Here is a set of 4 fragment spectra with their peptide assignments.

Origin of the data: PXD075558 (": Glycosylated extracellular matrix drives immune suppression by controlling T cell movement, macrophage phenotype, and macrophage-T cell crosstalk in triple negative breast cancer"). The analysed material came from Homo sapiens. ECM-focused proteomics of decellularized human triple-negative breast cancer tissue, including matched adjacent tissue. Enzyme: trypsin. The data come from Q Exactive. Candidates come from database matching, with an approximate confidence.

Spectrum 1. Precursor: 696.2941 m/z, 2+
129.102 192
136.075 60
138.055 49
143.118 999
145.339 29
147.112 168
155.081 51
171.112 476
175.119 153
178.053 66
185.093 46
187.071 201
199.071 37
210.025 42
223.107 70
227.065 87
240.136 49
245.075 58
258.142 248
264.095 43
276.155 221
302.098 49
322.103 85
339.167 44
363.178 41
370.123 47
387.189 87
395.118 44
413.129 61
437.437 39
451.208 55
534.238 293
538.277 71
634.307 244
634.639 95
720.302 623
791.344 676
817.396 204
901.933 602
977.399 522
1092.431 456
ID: GLEDGEAGEEEEK, very high, 99%
Calculated mass: 1390.5736 Da; Species: Homo sapiens; Neutral mass: 1390.574 Da
Identified fragments: 129.10 y1-H2O, 143.12 a2, 147.11 y1, 171.11 b2, 187.07 int(GE), 227.07 int(ED-H2O), 245.08 int(ED), 258.14 y2-H2O, 276.16 y2, 302.10 int(EDG), 387.19 y3-H2O, 534.24 y4, 720.30 y6, 791.34 y7, 977.40 y9, 1092.43 y10

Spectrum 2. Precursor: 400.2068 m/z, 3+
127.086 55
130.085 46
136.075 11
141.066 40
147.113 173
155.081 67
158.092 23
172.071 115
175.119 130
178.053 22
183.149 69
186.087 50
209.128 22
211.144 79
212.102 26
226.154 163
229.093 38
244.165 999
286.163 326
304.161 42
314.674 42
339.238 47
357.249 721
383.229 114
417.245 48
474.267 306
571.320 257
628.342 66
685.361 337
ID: EISPGSGPGEIR, high, 90%
Calculated mass: 1197.5990 Da; Species: Homo sapiens; Neutral mass: 1197.599 Da
Identified fragments: 158.09 y1-NH3, 175.12 y1, 209.13 y3++, 212.10 int(GPG), 286.16 y5++, 314.67 y6++, 417.25 y3, 474.27 y4, 571.32 y5, 628.34 y6

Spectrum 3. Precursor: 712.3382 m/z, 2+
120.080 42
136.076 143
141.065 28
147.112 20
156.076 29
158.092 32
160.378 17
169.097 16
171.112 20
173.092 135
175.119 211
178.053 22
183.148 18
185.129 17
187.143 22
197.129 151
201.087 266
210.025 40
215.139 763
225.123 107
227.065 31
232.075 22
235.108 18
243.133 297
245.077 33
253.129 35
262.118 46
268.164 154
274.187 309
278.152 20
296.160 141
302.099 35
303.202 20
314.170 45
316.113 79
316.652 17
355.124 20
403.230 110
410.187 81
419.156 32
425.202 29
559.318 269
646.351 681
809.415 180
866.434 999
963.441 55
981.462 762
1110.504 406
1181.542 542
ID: ELAEDGYSGVEVR, very high, 99%
Calculated mass: 1422.6627 Da; Species: Homo sapiens; Neutral mass: 1422.662 Da
Identified fragments: 136.08 imm. Y, 158.09 y1-NH3, 173.09 int(AE-CO), 175.12 y1, 185.13 int(LA), 201.09 int(AE), 215.14 a2, 225.12 b2-H2O, 227.07 int(ED-H2O), 243.13 b2, 245.08 int(ED), 274.19 y2, 296.16 b3-H2O, 302.10 int(EDG), 314.17 b3, 316.11 int(AED), 403.23 y3, 425.20 b4-H2O, 559.32 y5, 646.35 y6, 809.42 y7, 866.43 y8, 981.46 y9, 1110.50 y10, 1181.54 y11

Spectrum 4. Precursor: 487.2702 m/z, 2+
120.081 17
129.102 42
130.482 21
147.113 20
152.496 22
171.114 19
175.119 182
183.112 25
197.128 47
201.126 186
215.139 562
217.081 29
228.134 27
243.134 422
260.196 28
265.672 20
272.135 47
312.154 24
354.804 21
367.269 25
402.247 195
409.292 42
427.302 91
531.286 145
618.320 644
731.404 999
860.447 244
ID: IEISELNR, high, 95%
Calculated mass: 972.5240 Da; Neutral mass: 972.526 Da
Identified fragments: 175.12 y1, 215.14 a2, 217.08 int(SE), 228.13 int(LN), 243.13 b2, 272.14 y2-NH3, 402.25 y3, 531.29 y4, 618.32 y5, 731.40 y6, 860.45 y7